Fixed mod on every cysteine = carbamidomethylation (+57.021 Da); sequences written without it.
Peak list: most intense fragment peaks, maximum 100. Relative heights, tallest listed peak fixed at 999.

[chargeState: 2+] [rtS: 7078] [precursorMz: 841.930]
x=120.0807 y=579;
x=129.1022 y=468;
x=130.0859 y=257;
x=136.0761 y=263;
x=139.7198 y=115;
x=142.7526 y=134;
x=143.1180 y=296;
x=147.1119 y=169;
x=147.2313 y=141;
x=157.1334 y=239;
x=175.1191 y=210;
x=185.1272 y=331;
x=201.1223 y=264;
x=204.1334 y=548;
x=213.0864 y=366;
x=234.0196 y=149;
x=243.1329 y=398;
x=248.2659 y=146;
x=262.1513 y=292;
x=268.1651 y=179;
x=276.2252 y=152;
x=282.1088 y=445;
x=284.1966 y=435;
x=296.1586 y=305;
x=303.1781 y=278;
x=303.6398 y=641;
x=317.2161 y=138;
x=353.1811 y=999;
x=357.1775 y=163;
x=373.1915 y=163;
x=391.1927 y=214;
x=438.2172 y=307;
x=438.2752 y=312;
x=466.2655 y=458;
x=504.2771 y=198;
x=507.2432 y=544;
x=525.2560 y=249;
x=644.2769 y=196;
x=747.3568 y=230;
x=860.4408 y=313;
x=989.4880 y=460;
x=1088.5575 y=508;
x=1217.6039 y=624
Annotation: 175.1191 is y1; 262.1513 is y2; 268.1651 is a3; 284.1966 is int(IGI); 296.1586 is b3; 353.1811 is b4; 357.1775 is int(ELN); 391.1927 is y3; 466.2655 is b5; 504.2771 is y4; 747.3568 is y6; 860.4408 is y7; 989.4880 is y8; 1088.5575 is y9; 1217.6039 is y10
Top candidate: (pyro)-QAIGIEVELNEIESR
Confidence: confident
Modifications: cyclisation to pyroglutamate on the N-terminus | Explained intensity: 40% | Protein match: Nuclear pore complex protein Nup205 (NUP205, Q92621) | Location: 683-697 | Species: Homo sapiens | Measured neutral mass: 1681.845 Da | Residues whose order the peaks leave open: Q1-I3, N10-E11

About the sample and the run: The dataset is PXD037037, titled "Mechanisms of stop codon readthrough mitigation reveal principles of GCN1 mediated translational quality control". The study covers Caenorhabditis elegans and Homo sapiens. Protease for the digest: trypsin. Note that the data were acquired on Q Exactive HF with HCD fragmentation.